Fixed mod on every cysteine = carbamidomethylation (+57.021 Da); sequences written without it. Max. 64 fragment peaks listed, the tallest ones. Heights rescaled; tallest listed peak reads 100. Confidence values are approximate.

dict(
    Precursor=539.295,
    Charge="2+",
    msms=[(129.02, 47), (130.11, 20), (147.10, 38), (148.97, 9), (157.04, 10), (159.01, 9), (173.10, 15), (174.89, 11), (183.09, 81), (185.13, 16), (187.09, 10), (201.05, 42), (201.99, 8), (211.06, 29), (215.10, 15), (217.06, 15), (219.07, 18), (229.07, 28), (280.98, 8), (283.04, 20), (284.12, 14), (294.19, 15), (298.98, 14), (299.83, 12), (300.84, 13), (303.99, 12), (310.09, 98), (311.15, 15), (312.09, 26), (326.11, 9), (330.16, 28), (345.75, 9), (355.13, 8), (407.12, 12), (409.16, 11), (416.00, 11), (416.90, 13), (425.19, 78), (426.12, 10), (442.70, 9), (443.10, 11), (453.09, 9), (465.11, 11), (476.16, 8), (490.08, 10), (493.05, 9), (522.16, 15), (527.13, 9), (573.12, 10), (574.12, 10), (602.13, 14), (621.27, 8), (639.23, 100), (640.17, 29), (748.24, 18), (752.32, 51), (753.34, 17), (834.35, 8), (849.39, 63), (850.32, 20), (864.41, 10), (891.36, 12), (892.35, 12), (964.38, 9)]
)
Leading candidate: IDPITIDYK
Reliability: 99%
Mods: none; Chemical formula: C50H80N10O16; Monoisotopic mass: 1076.5754 Da; Intensity explained: 53%; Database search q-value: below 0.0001; Neutral mass: 1076.575 Da
Marked peaks:
* 129.02 = y1-H2O
* 147.10 = y1
* 201.05 = a2
* 211.06 = b2-H2O
* 229.07 = b2
* 310.09 = y2
* 326.11 = b3
* 407.12 = y3-H2O
* 425.19 = y3
* 426.12 = y3 M+1
* 522.16 = b5-H2O
* 621.27 = y5-H2O
* 639.23 = y5
* 640.17 = y5 M+1
* 752.32 = y6
* 753.34 = y6 M+1
* 849.39 = y7
* 850.32 = y7 M+1
* 964.38 = y8

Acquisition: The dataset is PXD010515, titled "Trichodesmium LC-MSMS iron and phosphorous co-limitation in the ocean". Species sampled: Trichodesmium erythraeum IMS101. The protease here was trypsin. Acquisition was done on Orbitrap Fusion. Fragments were measured at unit resolution, so match them within 0.5 m/z.